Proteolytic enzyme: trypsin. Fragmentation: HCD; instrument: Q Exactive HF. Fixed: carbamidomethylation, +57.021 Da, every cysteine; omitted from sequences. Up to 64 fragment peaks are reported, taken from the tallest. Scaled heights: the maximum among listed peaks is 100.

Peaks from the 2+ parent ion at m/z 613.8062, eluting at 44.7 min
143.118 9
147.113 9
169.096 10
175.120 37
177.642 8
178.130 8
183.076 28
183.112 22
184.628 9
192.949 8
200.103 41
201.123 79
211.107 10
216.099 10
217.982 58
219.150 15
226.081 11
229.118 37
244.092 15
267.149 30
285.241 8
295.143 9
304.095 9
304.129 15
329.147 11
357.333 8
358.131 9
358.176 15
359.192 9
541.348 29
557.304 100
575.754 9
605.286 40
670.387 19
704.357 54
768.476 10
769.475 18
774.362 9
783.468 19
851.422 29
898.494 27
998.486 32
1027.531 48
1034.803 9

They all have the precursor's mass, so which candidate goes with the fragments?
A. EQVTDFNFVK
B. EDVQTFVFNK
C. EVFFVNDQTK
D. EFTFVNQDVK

Candidate C: EVFFVNDQTK.

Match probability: 0.99
Explained peaks:
147.113 → y1
201.123 → a2
211.107 → b2-H2O
229.118 → b2
358.131 → internal NDQ
358.176 → b3-H2O
359.192 → y3-NH3
605.286 → y5
704.357 → y6
851.422 → y7
998.486 → y8
Further peaks fit a co-eluting peptide: AQEDLIPAVDR, charge 2, m/z 613.82; its peaks: y1 175.120, b2 200.103, y5 557.304, y6 670.387, y7 783.468, y8 898.494